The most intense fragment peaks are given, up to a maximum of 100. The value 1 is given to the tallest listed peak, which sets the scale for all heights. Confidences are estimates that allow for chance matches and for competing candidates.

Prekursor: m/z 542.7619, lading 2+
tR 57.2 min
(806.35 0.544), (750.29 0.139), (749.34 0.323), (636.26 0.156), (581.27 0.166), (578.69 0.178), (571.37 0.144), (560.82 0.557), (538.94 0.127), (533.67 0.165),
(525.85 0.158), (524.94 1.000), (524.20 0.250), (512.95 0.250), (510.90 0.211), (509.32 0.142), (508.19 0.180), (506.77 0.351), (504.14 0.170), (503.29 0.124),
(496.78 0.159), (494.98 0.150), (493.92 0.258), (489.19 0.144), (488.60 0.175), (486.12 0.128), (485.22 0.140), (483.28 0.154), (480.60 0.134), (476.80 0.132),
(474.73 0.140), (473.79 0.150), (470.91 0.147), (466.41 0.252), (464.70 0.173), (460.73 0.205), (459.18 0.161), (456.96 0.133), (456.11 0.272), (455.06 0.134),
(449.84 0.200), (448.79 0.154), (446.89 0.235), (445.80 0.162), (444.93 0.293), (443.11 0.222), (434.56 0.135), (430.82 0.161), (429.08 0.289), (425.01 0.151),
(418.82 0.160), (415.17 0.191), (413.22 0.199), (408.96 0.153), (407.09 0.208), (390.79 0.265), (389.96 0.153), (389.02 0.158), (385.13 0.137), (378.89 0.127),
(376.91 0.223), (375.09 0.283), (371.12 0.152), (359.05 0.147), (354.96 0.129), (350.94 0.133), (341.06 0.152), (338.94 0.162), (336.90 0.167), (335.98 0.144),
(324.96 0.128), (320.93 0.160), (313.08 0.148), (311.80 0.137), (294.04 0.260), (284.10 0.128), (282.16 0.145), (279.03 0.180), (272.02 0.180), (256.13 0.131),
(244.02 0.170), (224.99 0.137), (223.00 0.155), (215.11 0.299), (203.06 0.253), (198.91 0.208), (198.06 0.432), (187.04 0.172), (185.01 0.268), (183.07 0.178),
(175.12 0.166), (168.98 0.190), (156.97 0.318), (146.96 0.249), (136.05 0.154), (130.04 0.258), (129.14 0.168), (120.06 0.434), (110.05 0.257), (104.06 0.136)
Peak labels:
ion	m/z
Imm-F	120.06
y1+	146.96
b2+	279.03
y2+	294.04
b3+	335.98
y3+	407.09
b5+	504.14
precursor-H2O++	533.67
y5+	581.27
y7+	749.34
y7+ isotope	750.29
y8+	806.35
Leading candidate: MM[Oxidation]GPASSLFK
Posterior probability: 60%
Alternative assignments: M[Oxidation]MGPASSLFK - 40%
Measured neutral mass: 1083.509 Da

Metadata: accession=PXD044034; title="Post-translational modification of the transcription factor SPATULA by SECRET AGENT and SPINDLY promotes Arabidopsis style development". Sampled organism(s): Arabidopsis thaliana. Experimental condition: material: inflorescence. The proteins were cleaved with trypsin. Fragmentation: HCD; instrument: Orbitrap Fusion. Expect fragment mass errors of up to 0.5 m/z.